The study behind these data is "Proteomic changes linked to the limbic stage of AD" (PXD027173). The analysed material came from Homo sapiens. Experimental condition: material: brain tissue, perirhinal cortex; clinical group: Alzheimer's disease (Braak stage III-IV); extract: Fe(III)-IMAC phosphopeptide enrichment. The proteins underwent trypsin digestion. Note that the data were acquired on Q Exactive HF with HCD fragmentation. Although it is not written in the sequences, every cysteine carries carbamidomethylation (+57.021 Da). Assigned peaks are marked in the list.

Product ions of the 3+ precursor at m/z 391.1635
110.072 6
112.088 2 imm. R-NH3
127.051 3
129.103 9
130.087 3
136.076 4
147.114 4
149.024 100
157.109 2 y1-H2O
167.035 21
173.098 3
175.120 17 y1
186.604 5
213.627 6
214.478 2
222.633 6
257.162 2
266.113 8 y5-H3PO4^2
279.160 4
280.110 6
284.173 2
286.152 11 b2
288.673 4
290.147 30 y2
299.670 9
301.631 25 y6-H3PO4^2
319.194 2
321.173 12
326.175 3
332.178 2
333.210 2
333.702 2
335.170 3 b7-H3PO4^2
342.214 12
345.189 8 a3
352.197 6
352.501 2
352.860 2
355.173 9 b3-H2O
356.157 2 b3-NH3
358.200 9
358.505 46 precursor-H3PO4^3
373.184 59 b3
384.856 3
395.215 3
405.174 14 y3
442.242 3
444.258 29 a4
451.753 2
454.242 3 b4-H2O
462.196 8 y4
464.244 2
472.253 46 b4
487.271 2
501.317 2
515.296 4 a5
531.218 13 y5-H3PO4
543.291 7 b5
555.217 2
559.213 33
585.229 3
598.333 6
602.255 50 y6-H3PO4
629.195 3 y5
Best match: RESVAS[Phospho]GDDR
Posterior probability: 99%
Molecular formula: C41H71N16O22P; Theoretical neutral mass: 1170.4666 Da; Precursor error: +1.7 ppm; Explained intensity: 56%; Neutral mass: 1170.469 Da; Residues whose order the peaks leave open: R1-E2